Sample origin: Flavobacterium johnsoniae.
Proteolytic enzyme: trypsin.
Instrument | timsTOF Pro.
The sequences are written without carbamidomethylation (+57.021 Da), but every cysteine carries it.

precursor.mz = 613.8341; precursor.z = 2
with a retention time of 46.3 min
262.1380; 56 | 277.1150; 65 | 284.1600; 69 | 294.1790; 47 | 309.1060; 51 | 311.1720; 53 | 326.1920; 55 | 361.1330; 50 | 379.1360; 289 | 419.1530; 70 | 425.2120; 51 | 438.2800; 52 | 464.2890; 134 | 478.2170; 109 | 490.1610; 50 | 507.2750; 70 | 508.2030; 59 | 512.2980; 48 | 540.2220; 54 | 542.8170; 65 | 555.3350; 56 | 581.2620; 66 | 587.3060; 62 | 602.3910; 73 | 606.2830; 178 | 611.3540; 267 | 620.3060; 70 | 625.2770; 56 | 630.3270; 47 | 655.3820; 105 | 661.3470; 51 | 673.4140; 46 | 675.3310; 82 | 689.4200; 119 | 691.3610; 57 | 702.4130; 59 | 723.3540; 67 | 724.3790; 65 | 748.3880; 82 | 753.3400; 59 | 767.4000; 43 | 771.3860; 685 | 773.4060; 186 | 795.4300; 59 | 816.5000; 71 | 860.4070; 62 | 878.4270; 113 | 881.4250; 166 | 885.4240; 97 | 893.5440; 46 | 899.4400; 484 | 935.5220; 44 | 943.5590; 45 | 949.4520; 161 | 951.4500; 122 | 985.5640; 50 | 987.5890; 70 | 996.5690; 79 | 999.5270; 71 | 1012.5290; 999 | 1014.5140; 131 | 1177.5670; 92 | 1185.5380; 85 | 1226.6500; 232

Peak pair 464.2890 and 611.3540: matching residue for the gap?
Spacing 147.0650 -> phenylalanine (F), residue mass 147.0684.

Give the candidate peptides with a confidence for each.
{"TIIQCFAVFK": 0.99}

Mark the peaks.
294.1790 [y(2)]; 464.2890 [y(4)]; 611.3540 [y(5)]; 771.3860 [y(6)]; 899.4400 [y(7)]; 1012.5290 [y(8)]

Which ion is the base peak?
That's y(8) at m/z 1012.5290, in other words the last 8 residues (IQCFAVFK), charge 1+.

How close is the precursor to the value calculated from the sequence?
The theoretical m/z is 613.8337, which gives an error of +0.6 ppm.

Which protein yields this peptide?
Transglutaminase (BKM63_18140, A0A1J7CMA7), residues 172 to 181; number of other genes with the same peptide: 1.